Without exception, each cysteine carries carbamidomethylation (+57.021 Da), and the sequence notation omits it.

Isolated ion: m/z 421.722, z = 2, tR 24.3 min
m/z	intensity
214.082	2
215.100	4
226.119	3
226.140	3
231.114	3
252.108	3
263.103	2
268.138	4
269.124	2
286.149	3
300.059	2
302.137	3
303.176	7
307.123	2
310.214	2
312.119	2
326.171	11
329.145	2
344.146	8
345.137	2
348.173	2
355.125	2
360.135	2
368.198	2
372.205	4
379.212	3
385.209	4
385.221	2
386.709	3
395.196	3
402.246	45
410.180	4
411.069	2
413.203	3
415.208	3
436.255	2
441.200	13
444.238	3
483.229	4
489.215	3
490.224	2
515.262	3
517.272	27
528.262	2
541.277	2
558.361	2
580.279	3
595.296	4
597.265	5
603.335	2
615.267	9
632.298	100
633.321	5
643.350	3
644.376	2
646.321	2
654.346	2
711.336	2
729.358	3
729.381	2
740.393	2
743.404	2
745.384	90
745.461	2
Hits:
* PLDDVQR (prob. 0.99)
Modifications: none | Elemental formula: C35H59N11O13 | Calculated monoisotopic mass: 841.4294 Da | Cleavage: one end was not made by the enzyme | Residues the ladder does not order: Q6-R7
Labelled peaks: 632.298 is y(5); 745.384 is y(6); 402.246 is y(3); 517.272 is y(4); 441.200 is b(4); 326.171 is b(3); 615.267 is y(5)-NH3; 344.146 is int(LDD); 303.176 is y(2); 215.100 is int(DV); 286.149 is y(2)-NH3; 413.203 is prec-NH3²⁺; 385.221 is y(3)-NH3

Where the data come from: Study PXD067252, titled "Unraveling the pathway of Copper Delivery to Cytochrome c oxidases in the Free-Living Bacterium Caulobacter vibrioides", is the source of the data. Species sampled: Caulobacter vibrioides NA1000. The digesting enzyme was trypsin. Mass spectrometer used: timsTOF Pro.